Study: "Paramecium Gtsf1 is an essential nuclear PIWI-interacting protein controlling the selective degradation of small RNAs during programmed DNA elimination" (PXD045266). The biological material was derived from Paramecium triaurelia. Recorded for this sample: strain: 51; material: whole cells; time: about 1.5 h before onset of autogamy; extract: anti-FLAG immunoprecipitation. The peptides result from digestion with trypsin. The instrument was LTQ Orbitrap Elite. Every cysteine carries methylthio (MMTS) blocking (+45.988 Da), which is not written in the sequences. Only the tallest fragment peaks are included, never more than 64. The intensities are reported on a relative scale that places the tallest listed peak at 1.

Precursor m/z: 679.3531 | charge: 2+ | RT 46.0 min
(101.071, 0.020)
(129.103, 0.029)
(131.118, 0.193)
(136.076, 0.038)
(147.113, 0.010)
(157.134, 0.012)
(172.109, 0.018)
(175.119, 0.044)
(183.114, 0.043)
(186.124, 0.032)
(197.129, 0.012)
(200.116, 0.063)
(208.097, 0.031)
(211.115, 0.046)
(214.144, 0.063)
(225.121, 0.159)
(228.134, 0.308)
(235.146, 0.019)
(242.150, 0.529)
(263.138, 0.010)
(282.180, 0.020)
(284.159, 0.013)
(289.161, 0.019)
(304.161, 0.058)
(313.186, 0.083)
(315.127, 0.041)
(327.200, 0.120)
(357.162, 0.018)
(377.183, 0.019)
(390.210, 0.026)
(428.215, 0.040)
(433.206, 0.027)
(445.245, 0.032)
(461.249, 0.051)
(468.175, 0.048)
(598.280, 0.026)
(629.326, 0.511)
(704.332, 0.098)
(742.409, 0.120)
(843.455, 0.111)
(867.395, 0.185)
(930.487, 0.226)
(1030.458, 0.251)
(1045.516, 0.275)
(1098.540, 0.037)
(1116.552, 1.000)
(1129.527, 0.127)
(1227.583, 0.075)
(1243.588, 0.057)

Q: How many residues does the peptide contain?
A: Length: 12 residues.

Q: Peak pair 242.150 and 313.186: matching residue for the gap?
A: A residue mass of 71.037, that of alanine (A), matches the observed gap of 71.036.

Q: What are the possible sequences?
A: IQADSTLPVEER (almost certain, 99%)

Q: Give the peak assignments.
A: 1116.552 (y10), 242.150 (b2), 629.326 (y5), 1045.516 (y9), 930.487 (y8), 225.121 (b2-17), 742.409 (y6), 843.455 (y7), 313.186 (b3), 1227.583 (y11-17), 304.161 (y2), 175.119 (y1), 315.127 (internal QAD), 428.215 (b4), 1098.540 (y10-18), 433.206 (y3), 598.280 (b6-18), 101.071 (immonium Q), 197.129 (internal PV)
Likely co-fragmented peptide: INVYYNEATGGR (2+, m/z 678.83): 228.134 (b2), 289.161 (y3), 327.200 (b3), 390.210 (y4), 461.249 (y5), 704.332 (y7), 867.395 (y8), 1030.458 (y9), 1129.527 (y10)